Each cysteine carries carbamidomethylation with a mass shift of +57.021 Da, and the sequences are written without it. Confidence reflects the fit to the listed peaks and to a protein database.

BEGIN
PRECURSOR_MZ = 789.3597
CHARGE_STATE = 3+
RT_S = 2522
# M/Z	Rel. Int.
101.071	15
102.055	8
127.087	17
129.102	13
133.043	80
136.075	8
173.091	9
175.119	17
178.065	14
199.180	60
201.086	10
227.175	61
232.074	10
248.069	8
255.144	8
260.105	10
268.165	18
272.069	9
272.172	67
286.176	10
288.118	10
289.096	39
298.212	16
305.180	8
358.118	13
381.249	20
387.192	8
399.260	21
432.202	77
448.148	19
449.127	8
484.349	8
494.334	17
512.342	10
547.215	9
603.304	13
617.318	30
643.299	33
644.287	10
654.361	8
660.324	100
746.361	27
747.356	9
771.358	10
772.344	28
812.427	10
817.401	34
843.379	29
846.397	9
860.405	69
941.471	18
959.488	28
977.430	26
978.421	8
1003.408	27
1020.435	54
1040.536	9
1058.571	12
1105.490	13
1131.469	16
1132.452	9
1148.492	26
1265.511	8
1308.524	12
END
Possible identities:
1. LLATLCSAEVCQCAEGK[+43.0058]CPR 90%
Modified residues: carbamylation on K17 | Elemental formula: C94H160N30O33S4 | Theoretical neutral mass: 2365.0647 Da | Mass error: -3.1 ppm | Intensity explained: 79% | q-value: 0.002 | Precursor neutral mass: 2365.057 Da
Peak annotations:
immonium Q	101.071
immonium E	102.055
immonium C(cam)	133.043
int AT	173.091
y1	175.119
a2	199.180
int AE	201.086
b2	227.175
int CA	232.074
int CS	248.069
y2-NH3	255.144
int VC	260.105
int LAT-H2O	268.165
y2	272.172
int LAT	286.176
int SAE	288.118
int CQ	289.096
b3	298.212
b4-H2O	381.249
b4	399.260
y3	432.202
int CSAE	448.148
int CQC	449.127
a5	484.349
b5-H2O	494.334
b5	512.342
y4	603.304
y5-NH3	643.299
b6-H2O	654.361
y5	660.324
y6-H2O	771.358
y6-NH3	772.344
b8-H2O	812.427
y7-NH3	843.379
y7	860.405
b9-H2O	941.471
b9	959.488
y8-NH3	1003.408
y8	1020.435
b10-H2O	1040.536
y9-NH3	1131.469
y9	1148.492
y10	1308.524

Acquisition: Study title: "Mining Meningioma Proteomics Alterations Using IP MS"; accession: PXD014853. Sample from Homo sapiens. Recorded for this sample: material: brain tumor tissue lysate; treatment: immunoprecipitation with anti-ANXA2 antibody; extract: ANXA2 immunoprecipitate, SDS-PAGE separated. For digestion, trypsin was used. Note that the data were acquired on Q Exactive with HCD fragmentation.